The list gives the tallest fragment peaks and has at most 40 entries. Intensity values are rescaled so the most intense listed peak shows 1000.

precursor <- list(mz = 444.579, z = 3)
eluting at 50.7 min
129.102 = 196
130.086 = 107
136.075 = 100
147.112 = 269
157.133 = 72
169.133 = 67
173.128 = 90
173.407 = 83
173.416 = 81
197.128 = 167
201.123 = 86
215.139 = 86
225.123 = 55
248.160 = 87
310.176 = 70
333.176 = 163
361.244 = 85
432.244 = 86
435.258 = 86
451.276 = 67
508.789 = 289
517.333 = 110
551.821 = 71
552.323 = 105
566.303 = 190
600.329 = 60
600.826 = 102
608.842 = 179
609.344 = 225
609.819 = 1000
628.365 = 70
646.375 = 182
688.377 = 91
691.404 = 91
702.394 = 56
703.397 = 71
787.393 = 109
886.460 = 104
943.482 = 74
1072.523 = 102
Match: ISDDRLTVVGEK (99%)
Elemental formula: C56H98N16O21
Cleavages seen: 7 of 11
Species: Homo sapiens
Measured neutral mass: 1330.715 Da
Order not shown by the fragments: R5-V8, G10-E11
Assigned peaks: 147.112 = y1, 333.176 = y3, 432.244 = y4, 451.276 = y8 2+, 508.789 = y9 2+, 566.303 = y10 2+, 609.819 = y11 2+, 201.123 = b2, 129.102 = y1-H2O, 130.086 = y1-NH3, 173.128 = a2, 197.128 = internal-LT-H2O, 215.139 = internal-LT

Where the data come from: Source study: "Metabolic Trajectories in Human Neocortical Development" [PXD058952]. Sampled organism(s): Homo sapiens. Cleavage enzyme: trypsin. Fragmentation: HCD; instrument: Orbitrap Fusion.